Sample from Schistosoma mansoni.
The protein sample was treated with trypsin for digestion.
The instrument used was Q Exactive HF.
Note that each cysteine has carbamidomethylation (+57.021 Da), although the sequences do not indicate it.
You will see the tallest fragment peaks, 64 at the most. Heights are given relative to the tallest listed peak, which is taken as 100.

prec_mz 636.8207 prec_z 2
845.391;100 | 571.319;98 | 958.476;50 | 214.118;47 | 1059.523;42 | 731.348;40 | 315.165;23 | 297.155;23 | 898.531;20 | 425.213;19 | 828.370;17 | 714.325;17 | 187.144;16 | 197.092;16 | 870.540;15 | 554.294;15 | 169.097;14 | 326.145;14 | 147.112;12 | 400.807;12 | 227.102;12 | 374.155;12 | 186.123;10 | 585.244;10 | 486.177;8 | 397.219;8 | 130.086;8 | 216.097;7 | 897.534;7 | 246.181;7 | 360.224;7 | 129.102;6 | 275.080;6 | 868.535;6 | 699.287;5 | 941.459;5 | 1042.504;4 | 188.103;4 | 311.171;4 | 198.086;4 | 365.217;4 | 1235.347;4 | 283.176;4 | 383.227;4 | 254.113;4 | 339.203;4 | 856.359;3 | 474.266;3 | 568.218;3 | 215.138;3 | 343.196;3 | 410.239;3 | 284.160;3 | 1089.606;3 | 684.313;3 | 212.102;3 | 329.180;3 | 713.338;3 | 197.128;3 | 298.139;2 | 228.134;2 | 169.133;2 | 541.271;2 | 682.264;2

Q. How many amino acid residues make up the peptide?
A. It contains 11 residues.

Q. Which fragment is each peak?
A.
- y1 +K, 147.112
- y2 +V, 246.181
- y3 +N, 360.224
- y4 +N, 474.266
- y5 +P, 571.319
- y6 +C, 731.348
- y7 +N, 845.391
- y8 +L, 958.476
- y9 +T, 1059.523
- b2 +VN, 214.118
- b3 +T, 315.165
- y1-H2O, 129.102
- y1-NH3, 130.086
- y3-NH3, 343.196
- y5-NH3, 554.294
- y6-NH3, 714.325
- y7-NH3, 828.370
- y9-NH3, 1042.504
- b2-NH3, 197.092
- b3-H2O, 297.155
- b3-NH3, 298.139
- b4-H2O, 410.239
- b6-H2O, 684.313
- a2, 186.123
- int TL-CO, 187.144
- int NT-CO, 188.103
- int TL-H2O, 197.128
- int NT-H2O, 198.086
- int PN, 212.102
- int TL, 215.138
- int NT, 216.097
- int LN, 228.134
- int NC, 275.080
- int NTL-H2O, 311.171
- int PNN, 326.145
- int NTL, 329.180
- int PNNV, 425.213
- int NCPN, 486.177

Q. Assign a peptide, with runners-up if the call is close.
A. VNTLNCPNNVK [secure]